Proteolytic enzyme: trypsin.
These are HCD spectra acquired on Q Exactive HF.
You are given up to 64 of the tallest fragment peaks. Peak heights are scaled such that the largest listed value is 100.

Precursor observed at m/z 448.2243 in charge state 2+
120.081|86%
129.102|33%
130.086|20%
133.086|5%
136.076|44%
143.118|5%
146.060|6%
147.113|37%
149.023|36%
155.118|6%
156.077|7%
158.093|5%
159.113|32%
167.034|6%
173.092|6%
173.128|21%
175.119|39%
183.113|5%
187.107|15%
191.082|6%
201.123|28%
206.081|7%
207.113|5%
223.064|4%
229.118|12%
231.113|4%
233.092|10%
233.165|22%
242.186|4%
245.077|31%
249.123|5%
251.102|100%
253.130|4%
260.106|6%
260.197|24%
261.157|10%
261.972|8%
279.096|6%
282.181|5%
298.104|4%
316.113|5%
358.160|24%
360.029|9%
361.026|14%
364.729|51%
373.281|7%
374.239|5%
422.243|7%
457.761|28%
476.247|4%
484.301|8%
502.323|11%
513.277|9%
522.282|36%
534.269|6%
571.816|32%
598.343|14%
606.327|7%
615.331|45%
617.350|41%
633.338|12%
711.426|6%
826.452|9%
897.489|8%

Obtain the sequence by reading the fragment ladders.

The precursor has m/z 448.2243 and charge 2+, which gives a neutral mass of 894.434 Da.

y-ion ladder, read starting at the C-terminus, from H2O plus a proton (19.018):
y1 147.113: +128.095 = K
y2 260.197: +113.084 = L/I
y3 373.281: +113.084 = L/I
y4 502.323: +129.042 = E
y5 617.350: +115.027 = D
Gap between the last y ion and the whole peptide (MH+): 278.09 = maybe D + Y, or F + M, or M + M(+15.99); order not shown

These singly charged ions give only part of the sequence: <278.09>DELLK. L = Leu or Ile.

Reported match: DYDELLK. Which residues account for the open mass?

DY weighs 278.090, for the gap of 278.09.
Its calculated mass is 894.433 Da, and the precursor gives 894.434.

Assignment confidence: 99%
Annotation: 147.113: y1 +K | 260.197: y2 +L | 373.281: y3 +L | 502.323: y4 +E | 617.350: y5 +D | 279.096: b2 +DY | 129.102: y1-18 | 130.086: y1-17 | 242.186: y2-18 | 251.102: a2 | 358.160: int. DEL | 136.076: Y immonium